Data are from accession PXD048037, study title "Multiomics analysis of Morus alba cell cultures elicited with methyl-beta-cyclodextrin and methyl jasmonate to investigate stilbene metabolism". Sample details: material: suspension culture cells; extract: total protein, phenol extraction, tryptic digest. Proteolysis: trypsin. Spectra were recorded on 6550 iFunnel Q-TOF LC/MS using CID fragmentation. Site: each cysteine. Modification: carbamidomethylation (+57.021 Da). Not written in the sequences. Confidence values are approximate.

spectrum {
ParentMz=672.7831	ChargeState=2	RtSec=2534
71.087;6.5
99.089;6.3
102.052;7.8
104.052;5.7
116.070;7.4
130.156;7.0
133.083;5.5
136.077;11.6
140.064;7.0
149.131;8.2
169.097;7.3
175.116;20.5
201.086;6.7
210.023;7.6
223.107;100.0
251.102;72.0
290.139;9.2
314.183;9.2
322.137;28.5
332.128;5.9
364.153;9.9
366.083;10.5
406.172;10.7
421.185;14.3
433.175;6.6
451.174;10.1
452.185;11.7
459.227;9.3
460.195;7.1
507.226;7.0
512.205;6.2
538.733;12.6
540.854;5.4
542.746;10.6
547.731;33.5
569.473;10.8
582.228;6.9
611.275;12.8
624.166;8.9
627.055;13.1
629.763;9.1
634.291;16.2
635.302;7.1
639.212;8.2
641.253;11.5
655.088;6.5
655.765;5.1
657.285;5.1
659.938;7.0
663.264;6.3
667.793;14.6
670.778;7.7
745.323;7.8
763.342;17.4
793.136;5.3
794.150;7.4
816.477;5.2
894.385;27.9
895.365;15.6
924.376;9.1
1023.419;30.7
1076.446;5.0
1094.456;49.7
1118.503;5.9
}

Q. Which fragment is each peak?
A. 175.116 y1; 421.185 y3; 634.291 y5; 763.342 y6; 894.385 y7; 1023.419 y8; 512.205 y8++; 1094.456 y9; 547.731 y9++; 251.102 b2; 322.137 b3; 451.174 b4; 582.228 b5; 924.376 b8; 745.323 y6-H2O; 1076.446 y9-H2O; 538.733 y9-H2O++; 433.175 b4-H2O; 223.107 a2; 201.086 internal AE; 332.128 internal AEM; 104.052 immonium M; 136.077 immonium Y

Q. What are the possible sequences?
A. SYAEMENVMDR
Probability correct: 0.99

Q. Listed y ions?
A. y1, y3, y5, y6, y7, y8 and y9.

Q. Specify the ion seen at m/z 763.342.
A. Peak at m/z 763.342, assigned y6: the last 6 residues (ENVMDR), charge 1+.